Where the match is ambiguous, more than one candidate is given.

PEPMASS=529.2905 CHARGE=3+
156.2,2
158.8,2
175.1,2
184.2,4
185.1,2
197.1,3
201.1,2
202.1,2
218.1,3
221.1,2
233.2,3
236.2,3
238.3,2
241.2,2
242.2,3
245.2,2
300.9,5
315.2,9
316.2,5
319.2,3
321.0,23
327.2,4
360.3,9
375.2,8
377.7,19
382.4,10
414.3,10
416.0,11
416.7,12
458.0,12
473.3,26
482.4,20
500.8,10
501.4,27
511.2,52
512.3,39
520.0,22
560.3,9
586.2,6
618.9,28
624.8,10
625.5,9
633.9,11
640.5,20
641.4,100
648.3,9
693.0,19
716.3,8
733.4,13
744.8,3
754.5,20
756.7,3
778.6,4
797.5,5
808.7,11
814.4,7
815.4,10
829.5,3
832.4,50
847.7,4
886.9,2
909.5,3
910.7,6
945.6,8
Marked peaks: y5+ (641.4) | y6+ (754.5) | y6++ (377.7) | y8+ (910.7) | y12++ (693.0) | b3+ (315.2) | b4+ (414.3) | b7+ (733.4) | b8+ (832.4) | b8++ (416.7) | b9+ (945.6) | b9++ (473.3) | b8-NH3+ (815.4) | b12-H2O++ (633.9) | a6+ (648.3)
Ranking: {"SNLVMMGVLPLEFK[+8.0142]": "99%"}
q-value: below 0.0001 | Protein: Aconitate hydratase A (acnA, P63433) | Position in protein: 813-826 | Order taken from the database: S1-N2, P10-K14

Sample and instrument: Material from Staphylococcus aureus subsp. aureus str. Newman was analysed. Peptides were produced with trypsin as the protease. Fragment tolerance: 0.5 m/z.